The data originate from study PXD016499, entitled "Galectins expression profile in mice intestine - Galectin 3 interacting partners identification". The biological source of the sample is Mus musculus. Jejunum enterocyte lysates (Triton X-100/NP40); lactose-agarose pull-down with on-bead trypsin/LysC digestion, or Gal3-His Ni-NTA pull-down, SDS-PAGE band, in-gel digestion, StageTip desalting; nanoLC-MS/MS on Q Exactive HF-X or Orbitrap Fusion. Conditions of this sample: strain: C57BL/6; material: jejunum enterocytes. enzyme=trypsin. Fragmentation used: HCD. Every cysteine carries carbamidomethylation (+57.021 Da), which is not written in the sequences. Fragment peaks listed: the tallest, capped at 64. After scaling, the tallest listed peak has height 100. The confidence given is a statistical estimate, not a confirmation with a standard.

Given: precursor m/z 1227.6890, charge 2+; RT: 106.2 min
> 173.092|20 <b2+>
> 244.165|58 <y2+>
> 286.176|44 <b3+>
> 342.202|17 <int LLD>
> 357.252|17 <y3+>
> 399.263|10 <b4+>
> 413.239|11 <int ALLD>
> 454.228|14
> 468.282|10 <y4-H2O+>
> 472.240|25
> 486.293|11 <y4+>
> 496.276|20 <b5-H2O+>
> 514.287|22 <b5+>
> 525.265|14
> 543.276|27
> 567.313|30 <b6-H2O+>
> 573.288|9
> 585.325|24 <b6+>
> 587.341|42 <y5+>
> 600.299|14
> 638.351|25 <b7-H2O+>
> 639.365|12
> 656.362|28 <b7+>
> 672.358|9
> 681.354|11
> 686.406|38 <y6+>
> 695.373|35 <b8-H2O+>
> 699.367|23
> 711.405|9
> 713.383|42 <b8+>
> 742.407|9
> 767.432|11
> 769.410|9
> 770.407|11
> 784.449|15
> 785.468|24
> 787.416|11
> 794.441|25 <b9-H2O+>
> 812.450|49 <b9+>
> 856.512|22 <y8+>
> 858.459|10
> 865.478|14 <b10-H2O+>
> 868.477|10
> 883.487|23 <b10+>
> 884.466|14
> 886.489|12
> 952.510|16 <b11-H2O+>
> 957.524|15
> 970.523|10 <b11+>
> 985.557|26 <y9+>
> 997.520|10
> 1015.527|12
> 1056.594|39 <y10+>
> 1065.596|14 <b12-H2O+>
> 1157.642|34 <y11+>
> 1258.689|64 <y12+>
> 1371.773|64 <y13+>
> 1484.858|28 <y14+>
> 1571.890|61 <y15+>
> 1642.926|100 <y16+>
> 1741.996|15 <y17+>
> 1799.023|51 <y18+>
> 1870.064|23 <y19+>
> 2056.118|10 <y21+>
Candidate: TALLDAAGVASLLTTAEAVVTEIPK [99%]
PTMs: none
Elemental formula: C109H188N26O37
Precursor error: +0.2 ppm
Share of listed intensity explained: 78%
Bonds covered: 21 of 24
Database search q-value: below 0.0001
Protein match: 60 kDa heat shock protein, mitochondrial (Hspd1, P63038)
Observed mass: 2453.363 Da